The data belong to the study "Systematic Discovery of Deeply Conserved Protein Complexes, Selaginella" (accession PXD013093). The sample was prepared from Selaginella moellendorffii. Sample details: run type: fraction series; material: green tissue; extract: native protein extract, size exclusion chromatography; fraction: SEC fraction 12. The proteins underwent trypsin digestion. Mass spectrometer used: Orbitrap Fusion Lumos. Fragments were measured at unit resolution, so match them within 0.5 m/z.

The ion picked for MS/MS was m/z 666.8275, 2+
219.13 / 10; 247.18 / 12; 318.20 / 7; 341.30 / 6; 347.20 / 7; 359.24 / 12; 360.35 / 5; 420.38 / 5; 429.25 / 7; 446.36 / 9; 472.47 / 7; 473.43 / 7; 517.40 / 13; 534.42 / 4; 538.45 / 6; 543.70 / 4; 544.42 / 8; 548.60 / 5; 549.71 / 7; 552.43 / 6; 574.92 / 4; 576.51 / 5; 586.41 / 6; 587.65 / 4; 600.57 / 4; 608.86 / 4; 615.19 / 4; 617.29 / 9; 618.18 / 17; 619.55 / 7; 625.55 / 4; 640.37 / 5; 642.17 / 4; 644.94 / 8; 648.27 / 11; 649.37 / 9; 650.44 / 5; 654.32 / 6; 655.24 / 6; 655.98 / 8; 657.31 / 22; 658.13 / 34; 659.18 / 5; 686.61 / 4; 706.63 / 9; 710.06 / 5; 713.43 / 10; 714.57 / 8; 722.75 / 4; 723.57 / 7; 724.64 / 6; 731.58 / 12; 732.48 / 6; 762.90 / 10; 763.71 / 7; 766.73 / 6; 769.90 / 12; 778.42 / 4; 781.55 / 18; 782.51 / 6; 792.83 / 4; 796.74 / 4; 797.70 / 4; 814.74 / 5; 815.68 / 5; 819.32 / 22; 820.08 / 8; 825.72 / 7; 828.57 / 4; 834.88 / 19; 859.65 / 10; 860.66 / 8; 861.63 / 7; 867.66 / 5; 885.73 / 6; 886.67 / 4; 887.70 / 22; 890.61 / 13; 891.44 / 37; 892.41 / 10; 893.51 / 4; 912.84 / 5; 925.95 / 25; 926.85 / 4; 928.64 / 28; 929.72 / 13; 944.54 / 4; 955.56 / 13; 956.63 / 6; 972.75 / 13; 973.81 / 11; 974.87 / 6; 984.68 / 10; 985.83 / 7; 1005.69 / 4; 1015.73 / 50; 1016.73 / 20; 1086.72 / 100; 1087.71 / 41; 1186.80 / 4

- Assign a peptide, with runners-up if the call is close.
  VFASFNEDLYK
ID confidence: very high

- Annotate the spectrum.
  219.13 (a2), 247.18 (b2), 318.20 (b3), 534.42 (b5-H2O), 538.45 (y4), 552.43 (b5), 658.13 (p-H2O^2), 778.42 (b7-NH3), 781.55 (y6), 782.51 (y6 isotope), 928.64 (y7), 929.72 (y7 isotope), 1005.69 (b9-H2O), 1015.73 (y8), 1016.73 (y8 isotope), 1086.72 (y9), 1087.71 (y9 isotope), 1186.80 (b10)

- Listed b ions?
  b2, b3, b5 and b10.

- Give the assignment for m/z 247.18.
  Peak at m/z 247.18, assigned b2: the first 2 residues (VF), charge 1+.

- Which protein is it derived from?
  Uncharacterized protein TPLc-1 (TPLc-1, D8R9N4), residues 103 to 113; it is shared, with other genes numbering 5.